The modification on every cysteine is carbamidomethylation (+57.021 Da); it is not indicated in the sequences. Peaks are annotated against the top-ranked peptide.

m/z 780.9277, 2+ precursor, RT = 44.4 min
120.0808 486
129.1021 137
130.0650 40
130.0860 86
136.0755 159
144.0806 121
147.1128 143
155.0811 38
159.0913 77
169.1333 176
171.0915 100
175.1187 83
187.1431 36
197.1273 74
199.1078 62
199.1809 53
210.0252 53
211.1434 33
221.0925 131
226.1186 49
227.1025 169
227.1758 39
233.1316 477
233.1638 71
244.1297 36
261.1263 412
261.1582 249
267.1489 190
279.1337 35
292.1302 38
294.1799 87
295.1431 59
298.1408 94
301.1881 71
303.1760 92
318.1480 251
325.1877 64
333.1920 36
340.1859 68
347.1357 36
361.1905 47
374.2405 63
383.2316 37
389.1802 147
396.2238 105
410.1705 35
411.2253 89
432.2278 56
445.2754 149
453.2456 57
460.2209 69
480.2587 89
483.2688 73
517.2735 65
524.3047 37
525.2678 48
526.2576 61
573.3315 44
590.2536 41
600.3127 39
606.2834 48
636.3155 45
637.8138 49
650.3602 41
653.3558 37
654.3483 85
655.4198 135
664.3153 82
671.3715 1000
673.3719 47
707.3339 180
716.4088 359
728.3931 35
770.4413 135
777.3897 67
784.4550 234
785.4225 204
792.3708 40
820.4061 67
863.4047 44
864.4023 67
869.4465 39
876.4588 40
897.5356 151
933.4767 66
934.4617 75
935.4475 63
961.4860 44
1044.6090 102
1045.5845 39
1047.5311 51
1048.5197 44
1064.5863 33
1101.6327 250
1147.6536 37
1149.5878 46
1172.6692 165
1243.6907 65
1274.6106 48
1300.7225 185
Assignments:
- 120.0808: immonium F
- 129.1021: y1-H2O
- 130.0860: y1-NH3
- 147.1128: y1
- 197.1273: b2-CH4SO
- 199.1078: internal PE-CO
- 199.1809: internal II-CO
- 211.1434: internal IP
- 227.1025: internal PE
- 227.1758: internal II
- 233.1316: a2
- 244.1297: y2-NH3
- 261.1263: b2
- 261.1582: y2
- 298.1408: internal PEA
- 318.1480: b3
- 325.1877: b4-CH4SO
- 340.1859: internal IPE
- 361.1905: a4
- 374.2405: y3
- 389.1802: b4
- 396.2238: b5-CH4SO
- 411.2253: internal IPEA
- 432.2278: a5
- 445.2754: y4
- 453.2456: b6-CH4SO
- 460.2209: b5
- 525.2678: internal PEALN
- 600.3127: b7-CH4SO
- 636.3155: a7
- 653.3558: y6-H2O
- 654.3483: y6-NH3
- 664.3153: b7
- 671.3715: y6
- 777.3897: b8
- 784.4550: y7
- 897.5356: y8
- 1044.6090: y9
- 1101.6327: y10
- 1172.6692: y11
- 1243.6907: y12
Interpretation: M[Oxidation]LGAAGFIIPEALNK
Posterior probability: 99%
Modifications: oxidation on M1 | Elemental formula: C71H117N17O20S | Monoisotopic mass: 1559.8382 Da | Error: +1.7 ppm | Share of listed intensity explained: 57% | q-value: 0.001 | Neutral mass: 1559.841 Da | Cleavage: one end was not made by the enzyme | Residues whose order the peaks leave open: M1-L2, P10-E11

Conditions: Taxonomy: Arabidopsis thaliana. Sample conditions: strain: Col-0; genotype: wild type; material: thylakoid grana fraction. The protease used was trypsin. Setup: Q Exactive, HCD.